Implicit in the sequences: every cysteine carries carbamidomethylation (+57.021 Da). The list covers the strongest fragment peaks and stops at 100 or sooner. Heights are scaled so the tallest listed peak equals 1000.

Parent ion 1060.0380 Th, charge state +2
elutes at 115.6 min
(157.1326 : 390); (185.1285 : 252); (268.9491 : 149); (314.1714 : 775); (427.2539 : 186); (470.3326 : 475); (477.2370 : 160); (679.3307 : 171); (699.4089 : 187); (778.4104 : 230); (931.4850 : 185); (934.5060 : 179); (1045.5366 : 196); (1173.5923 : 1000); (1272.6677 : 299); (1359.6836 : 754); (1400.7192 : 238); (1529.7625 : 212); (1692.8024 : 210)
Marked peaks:
y4 470.33
y6 699.41
y8 931.49
y9 1045.54
y11 1173.59
y12 1272.67
y13 1400.72
y14 1529.76
b2 185.13
b3 314.17
b4 427.25
a2 157.13
Candidates, best first:
1) AIEIYEQVGANTMDNPLLK 0.99
Mods: none | Theoretical neutral mass: 2118.0667 Da | Cleavages seen: 11 of 18 | From protein: Beta-soluble NSF attachment protein (NAPB, Q9H115) | Species: Homo sapiens

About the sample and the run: Organism of origin: Homo sapiens. Experimental condition: material: retinal pigment epithelium, organelle-enriched fraction; clinical group: no AMD (Minnesota Grading System stage 1). Proteins were digested with trypsin. These spectra were measured on Orbitrap Fusion Lumos.